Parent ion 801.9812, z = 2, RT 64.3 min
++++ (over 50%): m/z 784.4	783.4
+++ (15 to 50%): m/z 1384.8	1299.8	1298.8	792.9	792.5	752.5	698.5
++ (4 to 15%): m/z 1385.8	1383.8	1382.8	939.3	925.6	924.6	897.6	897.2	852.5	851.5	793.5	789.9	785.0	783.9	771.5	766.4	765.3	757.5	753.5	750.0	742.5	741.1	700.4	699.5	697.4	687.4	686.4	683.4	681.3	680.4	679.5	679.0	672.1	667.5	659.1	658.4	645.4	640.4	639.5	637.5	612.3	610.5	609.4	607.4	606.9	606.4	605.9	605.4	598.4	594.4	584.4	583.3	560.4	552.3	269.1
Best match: FVK[iTRAQ8plex]GDISTK[iTRAQ8plex] (favoured)
Peak assignments:
mz,ion
552.3,y2
639.5,y3
752.5,y4
924.6,y6
679.0,y7++
679.5,b3
851.5,b5
792.9,p-H2O++
640.4,y3 isotope
680.4,b3 isotope
753.5,y4 isotope
852.5,b5 isotope
925.6,y6 isotope

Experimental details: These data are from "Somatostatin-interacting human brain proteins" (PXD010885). Sample source (organism): Homo sapiens. Streptavidin bead capture with biotinylated SST baits, acidic elution, TCEP reduction, 4-vinylpyridine alkylation, trypsin digestion, iTRAQ 8-plex labelling, pooled; C18 or high pH fractionation; nanoLC C18 on Orbitrap Fusion, SPS-MS3 (CID MS2, HCD MS3). Sample conditions: material: brain frontal lobe extract; clinical group: non-dementia postmortem; extract: streptavidin affinity capture eluate with biotinylated somatostatin peptide baits; mixed baits: SST28, SST14, SST14Δ7–10 control. Protein digestion was performed with trypsin. Instrument: Orbitrap Fusion ETD, CID. Fragments were measured at unit resolution, so match them within 0.5 m/z.